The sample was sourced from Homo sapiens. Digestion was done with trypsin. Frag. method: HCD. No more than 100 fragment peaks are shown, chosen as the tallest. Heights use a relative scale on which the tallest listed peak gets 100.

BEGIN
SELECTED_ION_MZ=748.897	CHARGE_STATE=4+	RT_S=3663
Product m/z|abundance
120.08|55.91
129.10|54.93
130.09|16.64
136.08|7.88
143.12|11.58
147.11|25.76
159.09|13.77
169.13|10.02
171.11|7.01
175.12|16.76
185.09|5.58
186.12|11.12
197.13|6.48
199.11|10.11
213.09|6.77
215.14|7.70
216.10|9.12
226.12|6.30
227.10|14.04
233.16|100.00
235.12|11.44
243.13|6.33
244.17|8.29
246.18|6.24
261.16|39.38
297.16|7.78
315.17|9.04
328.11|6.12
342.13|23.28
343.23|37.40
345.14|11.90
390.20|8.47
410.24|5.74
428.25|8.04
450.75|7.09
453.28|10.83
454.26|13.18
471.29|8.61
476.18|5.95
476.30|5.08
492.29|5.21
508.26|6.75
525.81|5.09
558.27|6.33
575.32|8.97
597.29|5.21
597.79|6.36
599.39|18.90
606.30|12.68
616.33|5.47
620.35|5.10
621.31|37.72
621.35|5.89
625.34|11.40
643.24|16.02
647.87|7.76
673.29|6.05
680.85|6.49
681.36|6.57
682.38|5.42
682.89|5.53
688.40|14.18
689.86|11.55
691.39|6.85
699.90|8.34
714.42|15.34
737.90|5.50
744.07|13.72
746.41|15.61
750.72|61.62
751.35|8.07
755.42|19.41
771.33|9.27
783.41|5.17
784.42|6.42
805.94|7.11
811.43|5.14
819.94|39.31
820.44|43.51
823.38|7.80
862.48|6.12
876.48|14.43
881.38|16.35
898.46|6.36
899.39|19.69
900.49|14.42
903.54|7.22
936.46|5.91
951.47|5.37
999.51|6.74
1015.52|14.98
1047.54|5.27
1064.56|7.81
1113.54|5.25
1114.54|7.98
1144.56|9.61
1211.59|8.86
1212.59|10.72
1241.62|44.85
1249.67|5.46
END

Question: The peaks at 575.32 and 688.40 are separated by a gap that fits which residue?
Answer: A residue mass of 113.08, that of leucine or isoleucine (L/I), matches the observed gap of 113.08.

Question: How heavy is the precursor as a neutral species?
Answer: The neutral mass is 2991.559 Da, from (m/z − 1.00728) × 4.

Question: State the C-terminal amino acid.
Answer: K = lysine.

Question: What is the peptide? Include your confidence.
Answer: FLEGKIKPHLMSQELPEDWDKQPVK (confidence 99%)

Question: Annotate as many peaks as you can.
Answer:
147.11 y_1
246.18 y_2
343.23 y_3
471.29 y_4
599.39 y_5
714.42 y_6
900.49 y_7
450.75 y_7++
1015.52 y_8
508.26 y_8++
1144.56 y_9
1241.62 y_10
621.31 y_10++
261.16 b_2
390.20 b_3
575.32 b_5
688.40 b_6
525.81 b_9++
647.87 b_11++
691.39 b_12++
755.42 b_13++
819.94 b_14++
876.48 b_15++
129.10 y_1-H2O
130.09 y_1-NH3
453.28 y_4-H2O
454.26 y_4-NH3
682.38 b_12-H2O++
746.41 b_13-H2O++
811.43 b_14-NH3++
233.16 a_2
169.13 int. PV-CO
186.12 int. GK
197.13 int. PV
199.11 int. PE-CO
215.14 int. LE-CO
216.10 int. SQ
226.12 int. QP
227.10 int. PE
235.12 int. PH
243.13 int. LE
297.16 int. EGK-H2O
315.17 int. EGK
342.13 int. PED
345.14 int. SQE
428.25 int. LEGK
476.18 int. MSQE
476.30 int. IKPH
558.27 int. WDKQ
643.24 int. PEDWD
771.33 int. PEDWDK
120.08 immonium F
159.09 immonium W
682.89 b_12-H2O++ isotope
820.44 b_14++ isotope

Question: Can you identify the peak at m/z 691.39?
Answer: Ion b_12++ is the peak at m/z 691.39: the first 12 residues (FLEGKIKPHLMS), charge 2+.

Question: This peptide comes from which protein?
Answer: Protein disulfide-isomerase (P4HB, P07237), residues 346 to 370.

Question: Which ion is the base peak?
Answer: m/z 233.16 is due to a_2, that is, the first 2 residues (FL), charge 1+, minus CO.

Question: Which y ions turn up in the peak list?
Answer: y1, y2, y3, y4, y5, y6, y7, y8, y9 and y10.